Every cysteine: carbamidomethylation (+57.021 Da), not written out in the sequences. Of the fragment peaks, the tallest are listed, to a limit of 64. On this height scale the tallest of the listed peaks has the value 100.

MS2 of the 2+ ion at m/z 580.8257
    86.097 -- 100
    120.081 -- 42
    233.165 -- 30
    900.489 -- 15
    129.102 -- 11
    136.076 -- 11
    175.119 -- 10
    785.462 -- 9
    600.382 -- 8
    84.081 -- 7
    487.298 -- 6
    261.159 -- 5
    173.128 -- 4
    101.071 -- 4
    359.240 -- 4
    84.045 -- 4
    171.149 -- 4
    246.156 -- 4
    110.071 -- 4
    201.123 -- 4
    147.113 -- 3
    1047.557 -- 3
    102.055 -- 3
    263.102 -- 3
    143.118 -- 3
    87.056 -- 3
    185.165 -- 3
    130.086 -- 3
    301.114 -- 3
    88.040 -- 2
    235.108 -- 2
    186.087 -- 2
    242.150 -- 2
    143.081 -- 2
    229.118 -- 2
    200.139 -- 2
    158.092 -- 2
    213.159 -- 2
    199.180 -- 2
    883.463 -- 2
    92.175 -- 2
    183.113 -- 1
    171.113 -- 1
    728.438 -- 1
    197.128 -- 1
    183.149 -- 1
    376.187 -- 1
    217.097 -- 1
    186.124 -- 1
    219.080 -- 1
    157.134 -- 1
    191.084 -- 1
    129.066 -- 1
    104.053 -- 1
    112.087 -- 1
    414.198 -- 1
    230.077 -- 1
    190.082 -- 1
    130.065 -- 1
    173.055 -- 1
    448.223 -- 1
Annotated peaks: y1 = 175.119; y2 = 246.156; y3 = 359.240; y4 = 487.298; y5 = 600.382; y6 = 728.438; y7 = 785.462; y8 = 900.489; y9 = 1047.557; b2 = 261.159; b3 = 376.187; y1-NH3 = 158.092; y8-NH3 = 883.463; a2 = 233.165; internal-DG = 173.055; internal-GQ = 186.087; internal-FD-CO = 235.108; internal-QL = 242.150; internal-FD = 263.102; internal-DGQ = 301.114; internal-DGQL = 414.198; immonium Q-NH3 = 84.045; immonium L/I = 86.097; immonium D = 88.040; immonium Q = 101.071; immonium R-NH3 = 112.087; immonium F = 120.081
Peptide call: IFDGQLQLAR, probability 99%
Modifications: none; Chemical formula: C52H85N15O15; Calculated monoisotopic mass: 1159.6350 Da; Error: +1.6 ppm; Share of listed intensity explained: 75%; Taxon: Aliivibrio salmonicida; Measured neutral mass: 1159.637 Da; Order not fixed by the main ion series: none

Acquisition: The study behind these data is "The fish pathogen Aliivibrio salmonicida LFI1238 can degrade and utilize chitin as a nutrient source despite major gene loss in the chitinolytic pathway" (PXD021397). Source species: Aliivibrio salmonicida LFI1238. Sample conditions: strain: LFI1238; medium: minimal medium with 1% beta-chitin as sole carbon source; time: mid-exponential phase. Peptides were produced with trypsin as the protease. Mass spectrometer: Q Exactive. Fragmentation method: HCD.